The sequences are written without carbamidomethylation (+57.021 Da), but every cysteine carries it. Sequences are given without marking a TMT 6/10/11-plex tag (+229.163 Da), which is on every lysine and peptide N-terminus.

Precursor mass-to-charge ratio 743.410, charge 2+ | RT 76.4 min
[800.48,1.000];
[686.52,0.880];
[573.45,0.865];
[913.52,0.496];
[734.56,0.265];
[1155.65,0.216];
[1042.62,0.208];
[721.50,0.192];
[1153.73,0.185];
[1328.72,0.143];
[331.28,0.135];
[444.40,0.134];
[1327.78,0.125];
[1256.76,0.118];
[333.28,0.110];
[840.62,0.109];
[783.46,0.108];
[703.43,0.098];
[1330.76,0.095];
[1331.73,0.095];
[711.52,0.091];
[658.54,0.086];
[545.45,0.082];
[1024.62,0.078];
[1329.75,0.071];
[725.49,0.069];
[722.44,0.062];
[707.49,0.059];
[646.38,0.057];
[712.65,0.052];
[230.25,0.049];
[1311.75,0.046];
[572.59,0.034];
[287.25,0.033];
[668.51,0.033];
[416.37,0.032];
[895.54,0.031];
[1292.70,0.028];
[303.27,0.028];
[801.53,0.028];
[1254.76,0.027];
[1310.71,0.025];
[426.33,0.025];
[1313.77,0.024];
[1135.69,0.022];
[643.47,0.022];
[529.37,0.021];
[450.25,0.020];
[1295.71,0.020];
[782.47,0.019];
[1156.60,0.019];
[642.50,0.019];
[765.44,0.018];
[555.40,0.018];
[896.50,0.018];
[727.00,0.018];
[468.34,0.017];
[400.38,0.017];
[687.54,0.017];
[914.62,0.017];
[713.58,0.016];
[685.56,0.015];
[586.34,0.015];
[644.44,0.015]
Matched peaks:
333.28 → y3
646.38 → y6
703.43 → y7
800.48 → y8
913.52 → y9
1042.62 → y10
1155.65 → y11
331.28 → b1
444.40 → b2
573.45 → b3
686.52 → b4
840.62 → b6
1153.73 → b9
1254.76 → b10
1311.75 → b11
782.47 → y8-H2O
895.54 → y9-H2O
426.33 → b2-H2O
555.40 → b3-H2O
668.51 → b4-H2O
1135.69 → b9-H2O
303.27 → a1
416.37 → a2
545.45 → a3
658.54 → a4
783.46 → y8-NH3 or b5
734.56 → precursor-H2O++
687.54 → b4 13C
801.53 → y8 13C
914.62 → y9 13C
1156.60 → y11 13C
Hits:
1. TLELPGPSETGR [99%]
Modifications: only the fixed ones; Monoisotopic mass: 1484.8038 Da; Matched intensity: 76%; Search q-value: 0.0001; Protein: Zinc finger and BTB domain-containing protein 44 (ZBTB44, Q8NCP5); Location: 253-264; Species: Homo sapiens; Precursor neutral mass: 1484.805 Da; Stretches of unproven order: P7-E9

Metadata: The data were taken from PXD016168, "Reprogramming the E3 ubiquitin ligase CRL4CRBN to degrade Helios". In terms of species, the sample is from Homo sapiens. The sample: run type: fraction series; strain: Jurkat; material: cells; health: T-cell acute lymphoblastic leukemia cell line; time: 4 hours; tmt channels: vehicle (DMSO) x3, ALV1 1 µM, ALV2 1 µM; fraction: 14. The digesting enzyme was trypsin. Fragmentation: CID; instrument: Orbitrap Fusion Lumos. Fragment tolerance: 0.5 m/z.